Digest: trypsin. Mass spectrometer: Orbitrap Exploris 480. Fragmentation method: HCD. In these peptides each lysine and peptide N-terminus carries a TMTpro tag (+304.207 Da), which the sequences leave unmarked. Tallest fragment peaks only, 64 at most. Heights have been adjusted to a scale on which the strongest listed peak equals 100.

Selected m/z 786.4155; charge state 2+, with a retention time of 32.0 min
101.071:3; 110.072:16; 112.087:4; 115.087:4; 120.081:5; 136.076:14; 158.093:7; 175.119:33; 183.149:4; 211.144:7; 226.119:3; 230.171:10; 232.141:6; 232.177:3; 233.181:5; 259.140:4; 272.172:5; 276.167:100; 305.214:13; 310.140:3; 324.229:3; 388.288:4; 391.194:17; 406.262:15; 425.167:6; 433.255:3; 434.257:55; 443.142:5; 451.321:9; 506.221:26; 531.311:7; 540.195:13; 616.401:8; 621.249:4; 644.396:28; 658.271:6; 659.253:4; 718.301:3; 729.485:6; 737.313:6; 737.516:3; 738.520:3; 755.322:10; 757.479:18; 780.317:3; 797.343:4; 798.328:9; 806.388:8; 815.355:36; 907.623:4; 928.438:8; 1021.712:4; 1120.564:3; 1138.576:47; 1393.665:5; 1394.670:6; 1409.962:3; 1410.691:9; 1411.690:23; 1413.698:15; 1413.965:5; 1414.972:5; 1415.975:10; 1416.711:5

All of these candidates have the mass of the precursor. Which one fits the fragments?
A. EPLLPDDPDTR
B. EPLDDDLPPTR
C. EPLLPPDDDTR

C

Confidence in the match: confident
What each peak is:
y1 175.119
y2 276.167
y3 391.194
y4 506.221
y5 621.249
y6 718.301
y7 815.355
y8 928.438
y10 1138.576
b1 434.257
b2 531.311
b3 644.396
b4 757.479
y1-17 158.093
y2-17 259.140
y7-18 797.343
y7-17 798.328
y10-18 1120.564
a1 406.262
a3 616.401
a4 729.485
internal PL-28 183.149
internal PL 211.144
internal PPD 310.140
internal PLL 324.229
internal PPDD 425.167
internal PDDD 443.142
internal PPDDD 540.195
immonium R-17 112.087
whole tag 305.214